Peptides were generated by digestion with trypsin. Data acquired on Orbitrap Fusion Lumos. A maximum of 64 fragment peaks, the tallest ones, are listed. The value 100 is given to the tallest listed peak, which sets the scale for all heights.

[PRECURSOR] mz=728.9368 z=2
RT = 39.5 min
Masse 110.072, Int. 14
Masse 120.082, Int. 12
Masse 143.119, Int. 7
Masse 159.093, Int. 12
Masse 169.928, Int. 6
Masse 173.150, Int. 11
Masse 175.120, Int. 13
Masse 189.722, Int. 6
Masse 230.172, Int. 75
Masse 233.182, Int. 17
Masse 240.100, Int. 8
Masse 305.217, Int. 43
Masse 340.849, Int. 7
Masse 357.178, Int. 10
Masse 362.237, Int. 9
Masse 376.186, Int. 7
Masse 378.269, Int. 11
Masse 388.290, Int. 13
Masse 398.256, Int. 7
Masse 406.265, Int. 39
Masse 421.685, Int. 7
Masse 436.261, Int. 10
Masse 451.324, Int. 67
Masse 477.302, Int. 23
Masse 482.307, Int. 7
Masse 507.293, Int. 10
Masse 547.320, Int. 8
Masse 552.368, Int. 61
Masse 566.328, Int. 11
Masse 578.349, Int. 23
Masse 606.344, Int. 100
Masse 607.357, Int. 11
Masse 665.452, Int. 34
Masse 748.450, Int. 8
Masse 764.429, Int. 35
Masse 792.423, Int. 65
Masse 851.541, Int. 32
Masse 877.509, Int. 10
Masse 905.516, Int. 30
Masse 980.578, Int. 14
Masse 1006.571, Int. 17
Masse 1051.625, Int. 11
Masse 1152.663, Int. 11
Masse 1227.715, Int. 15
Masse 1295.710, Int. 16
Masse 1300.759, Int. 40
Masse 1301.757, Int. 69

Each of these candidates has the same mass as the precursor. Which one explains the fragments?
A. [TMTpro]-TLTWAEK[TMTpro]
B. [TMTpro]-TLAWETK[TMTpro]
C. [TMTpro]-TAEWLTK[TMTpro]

Candidate C: [TMTpro]-TAEWLTK[TMTpro]. Matched b and y ions stand at 5 for A, 6 for B and 12 for C.

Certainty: 99%
Peaks accounted for: 159.093 = Imm-W, 305.217 = cleaved tag, 378.269 = a1, 406.265 = b1, 451.324 = y1, 477.302 = b2, 552.368 = y2, 578.349 = a3, 606.344 = b3, 665.452 = y3, 764.429 = a4, 792.423 = b4, 851.541 = y4, 905.516 = b5, 980.578 = y5, 1006.571 = b6, 1051.625 = y6